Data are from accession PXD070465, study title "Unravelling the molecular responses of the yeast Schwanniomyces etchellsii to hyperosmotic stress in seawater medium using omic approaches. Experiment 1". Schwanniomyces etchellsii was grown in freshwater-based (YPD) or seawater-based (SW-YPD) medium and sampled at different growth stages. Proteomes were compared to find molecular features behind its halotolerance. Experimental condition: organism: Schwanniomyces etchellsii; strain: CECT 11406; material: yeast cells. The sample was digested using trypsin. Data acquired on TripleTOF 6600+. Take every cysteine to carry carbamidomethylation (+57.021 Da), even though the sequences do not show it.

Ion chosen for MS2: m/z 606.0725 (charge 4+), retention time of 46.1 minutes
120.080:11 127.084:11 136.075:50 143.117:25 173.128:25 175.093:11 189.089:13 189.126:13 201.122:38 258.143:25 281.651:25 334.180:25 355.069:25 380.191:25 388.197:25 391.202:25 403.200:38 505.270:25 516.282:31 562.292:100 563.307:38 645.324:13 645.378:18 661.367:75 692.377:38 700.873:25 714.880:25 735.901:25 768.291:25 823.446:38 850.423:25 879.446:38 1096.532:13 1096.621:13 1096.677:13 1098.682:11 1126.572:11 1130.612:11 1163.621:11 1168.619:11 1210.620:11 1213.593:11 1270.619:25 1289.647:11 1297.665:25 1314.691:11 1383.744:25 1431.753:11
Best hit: YGIISIEDLIHEIYTVGPNFK (fairly high)
Modifications: none
Molecular formula: C114H173N25O33
Precursor mass error: -0.8 ppm
Order taken from the database: Y1-I3, I4-E7, D8-T15, P18-K21
What each peak is: 562.292 (y(5)); 661.367 (y(6)); 136.075 (Imm-Y); 201.122 (internal IS); 823.446 (y(14)^2); 879.446 (y(15)-NH3^2); 516.282 (b(5)-H2O); 173.128 (internal IS-CO); 258.143 (internal TVG); 281.651 (y(5)^2); 334.180 (b(3)); 380.191 (internal IHE); 391.202 (y(3)-NH3); 505.270 (y(4)); 700.873 (y(12)-NH3^2); 120.080 (Imm-F)